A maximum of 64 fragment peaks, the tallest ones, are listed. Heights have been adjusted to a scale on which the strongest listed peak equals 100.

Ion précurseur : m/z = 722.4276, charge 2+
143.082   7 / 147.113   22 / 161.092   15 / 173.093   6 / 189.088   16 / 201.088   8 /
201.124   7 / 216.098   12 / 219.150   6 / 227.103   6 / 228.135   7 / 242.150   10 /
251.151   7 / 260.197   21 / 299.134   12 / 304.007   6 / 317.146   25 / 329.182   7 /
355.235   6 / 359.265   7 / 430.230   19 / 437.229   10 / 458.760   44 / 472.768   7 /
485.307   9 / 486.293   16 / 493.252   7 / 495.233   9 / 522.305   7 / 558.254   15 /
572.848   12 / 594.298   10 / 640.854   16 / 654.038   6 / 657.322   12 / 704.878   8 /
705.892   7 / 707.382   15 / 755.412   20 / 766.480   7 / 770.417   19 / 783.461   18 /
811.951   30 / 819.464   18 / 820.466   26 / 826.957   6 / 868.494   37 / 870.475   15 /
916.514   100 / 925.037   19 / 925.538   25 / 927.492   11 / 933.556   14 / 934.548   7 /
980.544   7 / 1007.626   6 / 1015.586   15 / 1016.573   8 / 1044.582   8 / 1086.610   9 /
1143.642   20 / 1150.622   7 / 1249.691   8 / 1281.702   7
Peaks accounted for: {"147.113": "y1", "260.197": "y2", "437.229": "b3", "485.307": "y5", "572.848": "y11^2", "640.854": "b12-17^2", "766.480": "y8", "1007.626": "y10"}
What it could be: {"LWHLQAPLPAGIK": "90%"}
Modified residues: none
Calculated monoisotopic mass: 1442.8398 Da
Protein match: Sulfite oxidase, mitochondrial (SUOX, Q3MHX0)
Neutral mass: 1442.841 Da
Residues the ladder does not order: L1-W2, L4-Q5, A6-L8, P9-G11
Likely also present: TSQLLLTGAHGAVPPAYEVLK, charge 3, m/z 722.41; its peaks: b2 189.088, b3 317.146, y3 359.265, b4 430.230, y7 819.464, y8 916.514, y9 1015.586, y11 1143.642, b12 1150.622, b13 1249.691

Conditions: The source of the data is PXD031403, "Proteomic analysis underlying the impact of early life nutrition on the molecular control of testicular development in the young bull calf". The origin of the sample is Bos taurus. Sample conditions: material: testes parenchyma. For digestion, trypsin was used. Spectra were acquired by HCD fragmentation; the instrument was Q Exactive.